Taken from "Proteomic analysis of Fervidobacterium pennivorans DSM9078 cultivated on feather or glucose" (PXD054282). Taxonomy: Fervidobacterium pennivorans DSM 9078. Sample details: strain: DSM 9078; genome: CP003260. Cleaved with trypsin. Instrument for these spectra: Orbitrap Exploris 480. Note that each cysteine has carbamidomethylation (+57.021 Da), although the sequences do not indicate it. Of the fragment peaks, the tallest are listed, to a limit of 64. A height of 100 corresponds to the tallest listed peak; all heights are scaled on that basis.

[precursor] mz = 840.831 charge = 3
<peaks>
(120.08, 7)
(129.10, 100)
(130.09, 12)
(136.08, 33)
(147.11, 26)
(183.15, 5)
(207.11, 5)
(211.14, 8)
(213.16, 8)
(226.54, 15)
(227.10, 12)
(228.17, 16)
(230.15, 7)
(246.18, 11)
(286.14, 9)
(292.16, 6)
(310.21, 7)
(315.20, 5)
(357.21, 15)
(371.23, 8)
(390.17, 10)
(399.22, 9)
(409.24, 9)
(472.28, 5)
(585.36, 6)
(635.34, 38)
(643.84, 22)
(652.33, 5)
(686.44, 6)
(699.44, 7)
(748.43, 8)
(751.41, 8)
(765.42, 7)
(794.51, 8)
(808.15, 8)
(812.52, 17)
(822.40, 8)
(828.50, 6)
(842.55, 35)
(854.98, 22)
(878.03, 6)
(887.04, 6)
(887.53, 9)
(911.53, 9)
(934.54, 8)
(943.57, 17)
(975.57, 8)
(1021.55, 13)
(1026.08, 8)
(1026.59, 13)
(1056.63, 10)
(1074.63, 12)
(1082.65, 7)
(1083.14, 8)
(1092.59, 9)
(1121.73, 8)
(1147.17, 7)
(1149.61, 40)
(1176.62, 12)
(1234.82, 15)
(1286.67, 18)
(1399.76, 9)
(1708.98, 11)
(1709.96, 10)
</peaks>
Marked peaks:
129.10  y1-H2O
130.09  y1-NH3
136.08  immonium Y
147.11  y1
211.14  b2-NH3
213.16  LV internal
227.10  PE internal
228.17  b2
230.15  TK internal
246.18  y2
310.21  PLV internal
357.21  b3
371.23  KEL internal
390.17  PEY internal
409.24  y3
472.28  KELT internal
635.34  y5
643.84  y12 2+
686.44  b12 2+
699.44  b6
748.43  y6
794.51  b7-H2O
812.52  b7
828.50  b16-H2O 2+
854.98  y16 2+
878.03  b17-H2O 2+
887.04  b17 2+
887.53  b17 2+ iso1
911.53  y17 2+
943.57  b18 2+
975.57  y18 2+
1021.55  y9
1056.63  b20 2+
1082.65  y20 2+
1092.59  y10
1121.73  b10
1147.17  y21 2+
1149.61  y11
1234.82  b11
1286.67  y12
1399.76  y13
1708.98  y16
Call: VKELTKIPLVLHGASSVLPEYVK
Conf.: 0.99
Modified residues: none
Share of listed intensity explained: 75%
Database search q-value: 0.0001
Species: Fervidobacterium pennivorans
Order not fixed by the main ion series: V1-K2, L4-T5, P8-V10, S15-V17, P19-E20